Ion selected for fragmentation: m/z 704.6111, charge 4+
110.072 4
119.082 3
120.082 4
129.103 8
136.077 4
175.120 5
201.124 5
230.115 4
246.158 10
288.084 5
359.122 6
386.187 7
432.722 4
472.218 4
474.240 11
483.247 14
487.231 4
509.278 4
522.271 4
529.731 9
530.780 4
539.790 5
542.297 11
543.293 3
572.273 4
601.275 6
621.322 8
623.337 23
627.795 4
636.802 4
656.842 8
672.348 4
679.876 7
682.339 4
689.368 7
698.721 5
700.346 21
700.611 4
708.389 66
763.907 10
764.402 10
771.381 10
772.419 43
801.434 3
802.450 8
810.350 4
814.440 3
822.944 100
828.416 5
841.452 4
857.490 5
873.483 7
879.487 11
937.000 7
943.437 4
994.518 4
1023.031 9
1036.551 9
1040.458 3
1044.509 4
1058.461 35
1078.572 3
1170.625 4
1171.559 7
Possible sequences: {"TFHTGGVAGDDITQGLPRVEELFEAR": 0.99}
Monoisotopic mass: 2814.3937 Da
Intensity explained: 74%
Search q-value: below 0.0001
From protein: DNA-directed RNA polymerase subunit beta' (rpoC, A0A8S0WLQ8)
Measured neutral mass: 2814.415 Da
Annotation: 110.072 -> Imm-H; 120.082 -> Imm-F; 175.120 -> y1; 230.115 -> int(TQ); 246.158 -> y2; 288.084 -> int(GDD); 359.122 -> int(AGDD); 386.187 -> b3; 472.218 -> b10(2+); 487.231 -> b4; 522.271 -> y4; 529.731 -> b11(2+); 601.275 -> b6; 623.337 -> y10(2+); 627.795 -> b13-H2O(2+); 636.802 -> b13(2+); 672.348 -> a7; 679.876 -> y11(2+); 682.339 -> y18(3+); 700.346 -> b7; 708.389 -> y12(2+); 763.907 -> y13-NH3(2+); 764.402 -> y6; 771.381 -> b8; 772.419 -> y13(2+); 814.440 -> y14-NH3(2+); 822.944 -> y14(2+); 828.416 -> b9; 879.487 -> y15(2+); 937.000 -> y16(2+); 943.437 -> b10; 994.518 -> y17(2+); 1023.031 -> y18(2+); 1040.458 -> b11-H2O; 1058.461 -> b11; 1171.559 -> b12
Probably co-isolated: DVHRDLQTIYALFPSGPGK (3+), giving 542.297 -> y6; 689.368 -> y7; 802.450 -> y8; 873.483 -> y9; 1036.551 -> y10; 1078.572 -> b9

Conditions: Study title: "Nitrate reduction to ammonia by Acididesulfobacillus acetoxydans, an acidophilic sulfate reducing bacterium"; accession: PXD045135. Sample source (organism): Acididesulfobacillus acetoxydans. Conditions of this sample: strain: DSM 29876; material: cells; medium: anoxic basal medium with glycerol and yeast extract; time: mid-exponential phase; treatment: sulfate as electron acceptor (20 mM sulfate). Proteins were subjected to digestion with trypsin. Instrument: Orbitrap Exploris 480 (fragmentation by HCD).